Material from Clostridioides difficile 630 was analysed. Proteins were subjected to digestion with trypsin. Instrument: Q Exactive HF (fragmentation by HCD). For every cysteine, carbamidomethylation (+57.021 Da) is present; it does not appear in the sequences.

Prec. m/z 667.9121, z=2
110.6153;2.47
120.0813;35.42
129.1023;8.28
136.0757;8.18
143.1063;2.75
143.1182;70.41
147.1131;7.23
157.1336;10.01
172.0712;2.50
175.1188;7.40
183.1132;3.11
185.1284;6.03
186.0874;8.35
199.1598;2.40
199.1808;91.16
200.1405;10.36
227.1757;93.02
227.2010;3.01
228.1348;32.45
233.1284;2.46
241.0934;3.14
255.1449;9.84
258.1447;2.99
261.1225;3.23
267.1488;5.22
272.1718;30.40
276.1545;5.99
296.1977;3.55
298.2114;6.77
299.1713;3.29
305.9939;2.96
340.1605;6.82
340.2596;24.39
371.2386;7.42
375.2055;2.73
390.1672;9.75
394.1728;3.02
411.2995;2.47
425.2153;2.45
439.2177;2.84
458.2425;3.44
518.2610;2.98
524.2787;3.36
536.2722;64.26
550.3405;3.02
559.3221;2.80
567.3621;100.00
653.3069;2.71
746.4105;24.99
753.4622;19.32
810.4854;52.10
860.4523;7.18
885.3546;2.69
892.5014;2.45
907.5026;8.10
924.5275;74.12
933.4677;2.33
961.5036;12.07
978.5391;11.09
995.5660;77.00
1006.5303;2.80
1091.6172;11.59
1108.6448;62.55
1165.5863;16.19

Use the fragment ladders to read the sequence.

The precursor sits at m/z 667.9121 with charge 2+, so the neutral mass is 1333.810 Da.

y series | from C-terminus | start H2O + H+ (19.018):
y1 175.1188: +156.1010 = R
y2 272.1718: +97.0530 = P
y3 371.2386: +99.0668 = V
y5 567.3621: +196.1235 = possibly P + V
y7 753.4622: +186.1001 = possibly S + V
y8 810.4854: +57.0232 = G
y9 924.5275: +114.0421 = N
y10 995.5660: +71.0385 = A
y11 1108.6448: +113.0788 = L/I
From the final y ion to the full peptide (MH+): 226.17 = a gap consistent with L/I + L/I

b ladder (N-terminus first), start = proton (1.007):
b2 227.1757: +226.1684 = a gap consistent with L/I + L/I
b3 340.2596: +113.0839 = L/I
b4 411.2995: +71.0399 = A

These singly charged ions give only part of the sequence: [gap 226.1684]LANG[gap 186.1001][gap 196.1235]VPR. I and L are not distinguished.

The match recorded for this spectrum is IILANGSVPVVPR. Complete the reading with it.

226.1684 = II (calculated 226.168)
186.1001 = SV (calculated 186.100)
196.1235 = PV (calculated 196.121)
The peptide's calculated mass is 1333.808 Da.

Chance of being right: 99%
Peaks accounted for: 567.3621 (y5), 227.1757 (b2), 199.1808 (a2), 995.5660 (y10), 924.5275 (y9), 1108.6448 (y11), 810.4854 (y8), 272.1718 (y2), 340.2596 (b3), 753.4622 (y7), 1091.6172 (y11-NH3), 978.5391 (y10-NH3), 157.1336 (internal LA-CO), 255.1449 (y2-NH3), 186.0874 (internal AN), 907.5026 (y9-NH3), 371.2386 (y3), 175.1188 (y1), 298.2114 (internal ILA), 185.1284 (internal LA), 296.1977 (internal VPV), 299.1713 (internal LAN), 550.3405 (y5-NH3), 172.0712 (internal NG), 411.2995 (b4)